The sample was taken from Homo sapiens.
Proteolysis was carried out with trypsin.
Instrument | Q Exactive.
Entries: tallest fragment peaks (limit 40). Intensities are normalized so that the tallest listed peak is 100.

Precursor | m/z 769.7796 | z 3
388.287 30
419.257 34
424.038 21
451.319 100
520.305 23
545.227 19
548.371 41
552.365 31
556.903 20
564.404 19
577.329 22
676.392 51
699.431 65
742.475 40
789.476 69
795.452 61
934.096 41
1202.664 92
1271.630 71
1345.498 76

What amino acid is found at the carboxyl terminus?
That is lysine (K).

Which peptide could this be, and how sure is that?
[TMTpro]-NTGVILANDANAERLK[TMTpro]
ID confidence: near certain

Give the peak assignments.
b1 419.257, y1 451.319, b2 520.305, y2 564.404, b3 577.329, b4 676.392, b5 789.476, b9 1202.664